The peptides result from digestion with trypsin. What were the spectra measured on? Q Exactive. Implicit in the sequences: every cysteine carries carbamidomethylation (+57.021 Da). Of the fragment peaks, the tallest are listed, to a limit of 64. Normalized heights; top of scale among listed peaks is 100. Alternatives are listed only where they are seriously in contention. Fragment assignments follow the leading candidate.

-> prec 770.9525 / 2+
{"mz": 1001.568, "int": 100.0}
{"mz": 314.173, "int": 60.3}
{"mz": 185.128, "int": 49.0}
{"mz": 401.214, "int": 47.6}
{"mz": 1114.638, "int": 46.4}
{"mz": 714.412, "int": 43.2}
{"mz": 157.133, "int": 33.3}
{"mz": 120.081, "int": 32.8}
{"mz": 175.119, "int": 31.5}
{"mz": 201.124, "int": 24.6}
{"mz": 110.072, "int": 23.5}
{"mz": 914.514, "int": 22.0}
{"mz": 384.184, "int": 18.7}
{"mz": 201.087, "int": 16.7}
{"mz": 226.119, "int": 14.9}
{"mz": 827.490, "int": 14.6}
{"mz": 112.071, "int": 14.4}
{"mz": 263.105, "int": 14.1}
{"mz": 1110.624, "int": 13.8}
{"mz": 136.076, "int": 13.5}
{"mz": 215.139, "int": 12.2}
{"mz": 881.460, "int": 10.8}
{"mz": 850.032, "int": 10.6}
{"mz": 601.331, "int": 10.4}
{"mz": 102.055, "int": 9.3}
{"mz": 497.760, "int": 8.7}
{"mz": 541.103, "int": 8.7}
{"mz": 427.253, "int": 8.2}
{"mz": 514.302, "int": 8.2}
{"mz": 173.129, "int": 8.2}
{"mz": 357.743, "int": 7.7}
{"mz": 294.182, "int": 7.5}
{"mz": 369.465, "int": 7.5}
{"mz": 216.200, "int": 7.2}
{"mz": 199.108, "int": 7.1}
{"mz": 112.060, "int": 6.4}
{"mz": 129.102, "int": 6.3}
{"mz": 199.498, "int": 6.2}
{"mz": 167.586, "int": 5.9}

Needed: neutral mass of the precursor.
Mass (neutral) 1539.890 Da, computed as (m/z − 1.00728) × 2.

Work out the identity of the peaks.
ion	m/z
imm. E	102.055
a2	157.133
internal-LS-CO	173.129
y1	175.119
b2	185.128
internal-AE	201.087
internal-LS	201.124
b3	314.173
y3-NH3	384.184
y3	401.214
b4	427.253
y4	514.302
y5	601.331
b7	714.412
b8	827.490
y8	914.514
y9	1001.568
y10	1114.638

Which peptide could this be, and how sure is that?
1) LAELLSSLLSIPER	high, 99%

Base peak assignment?
The signal at m/z 1001.568 corresponds to y9, namely the last 9 residues (SSLLSIPER), charge 1+.

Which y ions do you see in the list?
y1, y3, y4, y5, y8, y9 and y10.

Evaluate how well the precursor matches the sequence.
Expected m/z 770.9509; deviation +2.1 ppm.